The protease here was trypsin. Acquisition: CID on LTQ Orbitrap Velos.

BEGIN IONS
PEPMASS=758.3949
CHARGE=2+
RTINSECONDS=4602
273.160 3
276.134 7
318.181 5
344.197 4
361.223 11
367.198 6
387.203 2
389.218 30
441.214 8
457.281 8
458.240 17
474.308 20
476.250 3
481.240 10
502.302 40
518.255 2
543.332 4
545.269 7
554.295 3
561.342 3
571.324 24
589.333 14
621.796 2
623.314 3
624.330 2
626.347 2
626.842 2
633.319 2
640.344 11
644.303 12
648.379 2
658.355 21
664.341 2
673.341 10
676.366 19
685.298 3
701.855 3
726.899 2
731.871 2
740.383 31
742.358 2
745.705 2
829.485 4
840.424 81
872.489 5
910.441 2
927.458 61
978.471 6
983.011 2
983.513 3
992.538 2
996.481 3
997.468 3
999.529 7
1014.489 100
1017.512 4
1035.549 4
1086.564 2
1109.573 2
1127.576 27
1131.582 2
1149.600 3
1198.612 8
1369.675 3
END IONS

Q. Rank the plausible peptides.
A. IGFALSSPVYNGYK
Confidence: almost certain, 99%

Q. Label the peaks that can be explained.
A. 367.198 = y3 +GYK; 481.240 = y4 +N; 644.303 = y5 +Y; 840.424 = y7 +PV; 927.458 = y8 +S; 1014.489 = y9 +S; 1127.576 = y10 +L; 1198.612 = y11 +A; 673.341 = y12++ +F; 701.855 = y13++ +G; 318.181 = b3 +IGF; 389.218 = b4 +A; 502.302 = b5 +L; 589.333 = b6 +S; 676.366 = b7 +S; 872.489 = b9 +PV; 1035.549 = b10 +Y; 1149.600 = b11 +N; 1369.675 = b13 +GY; 996.481 = y9-H2O; 997.468 = y9-NH3; 664.341 = y12-H2O++; 571.324 = b6-H2O; 658.355 = b7-H2O; 1131.582 = b11-H2O; 361.223 = a4; 474.308 = a5; 561.342 = a6; 276.134 = GFA internal

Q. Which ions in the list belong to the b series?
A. b3, b4, b5, b6, b7, b9, b10, b11 and b13.